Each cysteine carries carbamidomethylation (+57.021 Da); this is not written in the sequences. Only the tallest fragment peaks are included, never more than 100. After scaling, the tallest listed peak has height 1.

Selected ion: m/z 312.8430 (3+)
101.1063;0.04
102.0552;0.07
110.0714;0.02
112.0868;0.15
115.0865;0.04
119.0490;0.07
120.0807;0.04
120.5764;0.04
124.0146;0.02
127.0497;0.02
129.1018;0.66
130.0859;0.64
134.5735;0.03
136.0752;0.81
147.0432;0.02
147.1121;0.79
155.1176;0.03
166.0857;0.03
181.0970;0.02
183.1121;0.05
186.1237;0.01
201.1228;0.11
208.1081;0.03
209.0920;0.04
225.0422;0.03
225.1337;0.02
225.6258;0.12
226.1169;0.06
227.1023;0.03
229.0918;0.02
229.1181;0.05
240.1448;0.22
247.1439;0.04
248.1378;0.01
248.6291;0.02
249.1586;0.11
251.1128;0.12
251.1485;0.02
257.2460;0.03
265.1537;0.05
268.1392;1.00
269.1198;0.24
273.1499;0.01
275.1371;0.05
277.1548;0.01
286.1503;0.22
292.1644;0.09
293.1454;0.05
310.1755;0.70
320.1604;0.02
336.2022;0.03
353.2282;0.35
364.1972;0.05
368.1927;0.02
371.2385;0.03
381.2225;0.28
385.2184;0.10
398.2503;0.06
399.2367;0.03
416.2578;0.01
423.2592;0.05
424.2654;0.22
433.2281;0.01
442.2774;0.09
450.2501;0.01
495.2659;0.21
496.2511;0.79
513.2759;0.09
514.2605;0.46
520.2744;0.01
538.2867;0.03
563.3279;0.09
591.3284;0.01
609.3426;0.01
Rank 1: ERLDIYK
Probability correct: 99%
Runners-up: none close
Chemical formula: C42H69N11O13
Calculated mass: 935.5076 Da
Precursor error: -0.5 ppm
Share of listed intensity explained: 72%
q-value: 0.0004
Source protein: D-lactate dehydrogenase (HMPREF9195_01426, A0AA87NM46)
Protein positions: 60-66
Observed mass: 935.507 Da
Identified fragments: immonium K 101.1063; a1 102.0552; immonium R-NH3 112.0868; y1-H2O 129.1018; y1-NH3 130.0859; b2-H2O++ 134.5735; immonium Y 136.0752; y1 147.1121; int. LD-CO 201.1228; int. LD 229.1181; b4-H2O++ 248.6291; int. IY-CO 249.1586; b2-H2O 268.1392; int. IY 277.1548; b2 286.1503; y2-H2O 292.1644; y2-NH3 293.1454; y2 310.1755; a3 371.2385; b3-H2O 381.2225; int. RLD 385.2184; b3 399.2367; y3 423.2592; b4-H2O 496.2511; b4 514.2605; y4-H2O 520.2744; y4 538.2867

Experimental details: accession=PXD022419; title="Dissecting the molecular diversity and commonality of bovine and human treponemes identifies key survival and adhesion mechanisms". Conditions of this sample: material: cell pellet. Protease used: trypsin. Run on Q Exactive.